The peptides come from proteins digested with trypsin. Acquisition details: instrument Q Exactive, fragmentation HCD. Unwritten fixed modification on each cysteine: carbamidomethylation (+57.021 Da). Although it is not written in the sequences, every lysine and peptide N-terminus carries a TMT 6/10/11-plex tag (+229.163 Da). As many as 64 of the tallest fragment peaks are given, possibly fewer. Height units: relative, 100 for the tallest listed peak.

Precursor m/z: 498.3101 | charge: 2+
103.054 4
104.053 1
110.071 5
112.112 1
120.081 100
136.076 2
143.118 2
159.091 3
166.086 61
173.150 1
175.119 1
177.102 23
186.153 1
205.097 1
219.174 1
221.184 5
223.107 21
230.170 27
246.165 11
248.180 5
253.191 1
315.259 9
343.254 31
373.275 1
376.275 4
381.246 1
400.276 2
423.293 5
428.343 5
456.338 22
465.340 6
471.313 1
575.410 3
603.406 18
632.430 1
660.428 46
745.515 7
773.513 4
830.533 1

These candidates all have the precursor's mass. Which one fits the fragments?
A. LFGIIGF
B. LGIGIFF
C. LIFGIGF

LIFGIGF (C). b and y ions matched in the spectrum: 6 for A, 4 for B and 8 for C.

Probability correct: 0.98
Fragment assignments:
- 120.08: imm. F
- 166.09: y1
- 660.43: b4
- 343.25: b1
- 230.17: tag ion
- 456.34: b2
- 223.11: y2
- 603.41: b3
- 315.26: a1
- 745.52: a5
- 428.34: a2
- 773.51: b5
- 575.41: a3
- 632.43: a4
- 205.10: y2-H2O
- 830.53: b6